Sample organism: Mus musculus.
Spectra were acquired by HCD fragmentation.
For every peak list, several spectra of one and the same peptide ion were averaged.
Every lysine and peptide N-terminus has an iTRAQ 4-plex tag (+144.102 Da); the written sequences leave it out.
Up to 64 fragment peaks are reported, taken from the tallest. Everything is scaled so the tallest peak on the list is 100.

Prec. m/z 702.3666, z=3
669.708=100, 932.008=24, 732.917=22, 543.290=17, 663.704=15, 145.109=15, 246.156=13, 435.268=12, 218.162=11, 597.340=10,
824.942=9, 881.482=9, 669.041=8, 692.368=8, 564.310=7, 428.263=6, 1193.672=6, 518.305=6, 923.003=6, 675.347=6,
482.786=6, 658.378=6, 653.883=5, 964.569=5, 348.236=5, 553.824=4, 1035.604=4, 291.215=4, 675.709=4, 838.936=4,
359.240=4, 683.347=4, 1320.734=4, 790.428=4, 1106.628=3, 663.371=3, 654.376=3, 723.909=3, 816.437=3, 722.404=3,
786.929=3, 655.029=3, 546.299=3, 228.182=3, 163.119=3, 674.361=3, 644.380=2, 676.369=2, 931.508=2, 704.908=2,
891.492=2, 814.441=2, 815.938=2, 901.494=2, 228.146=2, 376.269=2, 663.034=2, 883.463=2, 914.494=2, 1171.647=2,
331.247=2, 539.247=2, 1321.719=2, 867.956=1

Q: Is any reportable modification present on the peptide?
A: Yes, it is modified: phosphorylation on S3.

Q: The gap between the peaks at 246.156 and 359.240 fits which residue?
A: A residue mass of 113.084, that of leucine or isoleucine (L/I), matches the observed gap of 113.084.

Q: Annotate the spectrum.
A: {"145.109": "intact tag", "218.162": "a1", "246.156": "b1", "291.215": "y1", "331.247": "a2", "348.236": "y2", "359.240": "b2", "428.263": "b3-H3PO4", "435.268": "y3", "482.786": "y6(2+)", "518.305": "y7(2+)", "543.290": "b4-H3PO4", "546.299": "y4-H2O", "553.824": "y8(2+)", "564.310": "y4", "597.340": "y9(2+)", "653.883": "y10(2+)", "654.376": "y10(2+) iso1", "658.378": "b11-H3PO4(2+)", "669.708": "precursor-H3PO4(3+)", "674.361": "y5-H2O", "675.347": "y5-NH3", "692.368": "y5", "722.404": "b12-H3PO4(2+)", "723.909": "y12-H2O(2+)", "732.917": "y12(2+)", "786.929": "b13-H3PO4(2+)", "790.428": "y13(2+)", "814.441": "b7-H3PO4", "824.942": "y14-H3PO4(2+)", "881.482": "y15-H3PO4(2+)", "964.569": "y6", "1035.604": "y7", "1193.672": "y9"}

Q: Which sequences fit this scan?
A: TIS[Phospho]DGTISAAKQESGK
Probability correct: 95%
Not ruled out: TISDGT[Phospho]ISAAKQESGK (5%)
Positional isomers that this scan does not fully resolve.